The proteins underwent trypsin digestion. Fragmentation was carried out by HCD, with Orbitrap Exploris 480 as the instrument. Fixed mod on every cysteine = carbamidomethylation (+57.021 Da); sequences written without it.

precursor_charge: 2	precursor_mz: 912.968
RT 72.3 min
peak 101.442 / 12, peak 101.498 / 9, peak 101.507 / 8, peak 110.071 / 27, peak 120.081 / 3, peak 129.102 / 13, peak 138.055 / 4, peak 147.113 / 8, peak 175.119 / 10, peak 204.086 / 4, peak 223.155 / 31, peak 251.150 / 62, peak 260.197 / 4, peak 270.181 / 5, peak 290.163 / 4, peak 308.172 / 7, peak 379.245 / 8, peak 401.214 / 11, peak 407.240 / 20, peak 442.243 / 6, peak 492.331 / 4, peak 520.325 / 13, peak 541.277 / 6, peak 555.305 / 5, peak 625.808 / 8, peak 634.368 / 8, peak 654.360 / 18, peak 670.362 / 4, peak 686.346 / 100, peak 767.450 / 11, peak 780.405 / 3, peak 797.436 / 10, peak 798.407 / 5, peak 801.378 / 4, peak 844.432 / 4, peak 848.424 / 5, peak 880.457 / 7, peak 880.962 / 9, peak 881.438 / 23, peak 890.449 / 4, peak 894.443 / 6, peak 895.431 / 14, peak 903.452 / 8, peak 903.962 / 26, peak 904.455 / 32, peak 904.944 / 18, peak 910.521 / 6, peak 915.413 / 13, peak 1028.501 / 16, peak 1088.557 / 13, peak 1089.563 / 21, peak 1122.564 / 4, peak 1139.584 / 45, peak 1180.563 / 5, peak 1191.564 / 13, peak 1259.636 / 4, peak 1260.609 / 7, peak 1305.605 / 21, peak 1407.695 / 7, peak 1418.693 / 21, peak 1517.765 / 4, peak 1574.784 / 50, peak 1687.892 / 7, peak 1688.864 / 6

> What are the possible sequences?
1. HLGVLNYLNDPSTPER (99%)

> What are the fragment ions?
175.119 y1
401.214 y3
686.346 y6
801.378 y7
915.413 y8
1028.501 y9
1191.564 y10
1305.605 y11
1418.693 y12
1517.765 y13
1574.784 y14
844.432 y15(2+)
251.150 b2
308.172 b3
407.240 b4
520.325 b5
634.368 b6
797.436 b7
910.521 b8
1139.584 b10
290.163 b3-H2O
780.405 b7-NH3
1122.564 b10-NH3
1407.695 b13-NH3
223.155 a2
379.245 a4
492.331 a5
903.962 precursor-H2O(2+)
904.455 precursor-NH3(2+)
270.181 internal LGV
110.071 immonium H